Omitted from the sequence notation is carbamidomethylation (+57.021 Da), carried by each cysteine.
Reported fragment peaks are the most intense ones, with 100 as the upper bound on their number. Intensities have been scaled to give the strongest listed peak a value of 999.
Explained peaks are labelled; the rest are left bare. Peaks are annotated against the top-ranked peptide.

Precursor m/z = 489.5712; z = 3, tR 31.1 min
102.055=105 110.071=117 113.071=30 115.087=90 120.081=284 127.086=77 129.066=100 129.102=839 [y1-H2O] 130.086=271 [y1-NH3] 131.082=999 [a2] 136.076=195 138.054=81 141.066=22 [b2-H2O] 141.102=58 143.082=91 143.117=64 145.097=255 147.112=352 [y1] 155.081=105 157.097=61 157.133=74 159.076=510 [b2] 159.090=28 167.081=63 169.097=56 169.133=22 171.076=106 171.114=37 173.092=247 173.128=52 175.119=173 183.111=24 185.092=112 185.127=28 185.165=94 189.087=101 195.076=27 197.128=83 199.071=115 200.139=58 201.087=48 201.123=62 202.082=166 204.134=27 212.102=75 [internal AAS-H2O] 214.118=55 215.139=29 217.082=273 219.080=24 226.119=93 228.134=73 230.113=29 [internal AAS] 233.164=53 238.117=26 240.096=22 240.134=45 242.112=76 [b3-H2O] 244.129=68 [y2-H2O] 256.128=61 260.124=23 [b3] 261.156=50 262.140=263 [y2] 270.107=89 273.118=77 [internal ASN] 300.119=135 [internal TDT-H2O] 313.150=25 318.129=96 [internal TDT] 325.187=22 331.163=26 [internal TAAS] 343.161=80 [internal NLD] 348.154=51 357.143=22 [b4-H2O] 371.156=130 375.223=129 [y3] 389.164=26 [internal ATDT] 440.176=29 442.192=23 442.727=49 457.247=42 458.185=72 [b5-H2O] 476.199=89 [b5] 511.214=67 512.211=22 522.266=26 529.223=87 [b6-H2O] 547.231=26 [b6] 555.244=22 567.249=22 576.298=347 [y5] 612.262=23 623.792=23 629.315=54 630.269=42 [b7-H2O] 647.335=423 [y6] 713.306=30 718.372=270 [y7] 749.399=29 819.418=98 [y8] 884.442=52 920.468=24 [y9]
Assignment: SATDTATTAASNLDK
Certainty: 99%
Modified residues: none; Elemental formula: C58H99N17O27; Error: +1.5 ppm; Explained intensity: 52%; Bond coverage: 11 of 14; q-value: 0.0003; Residues the ladder does not order: S1-A2, D4-T5, S11-N12

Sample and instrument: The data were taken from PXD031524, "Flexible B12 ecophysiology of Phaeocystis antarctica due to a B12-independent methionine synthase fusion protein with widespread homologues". The sample material stems from Phaeocystis antarctica. Protease for the digest: trypsin. MS instrument: Q Exactive.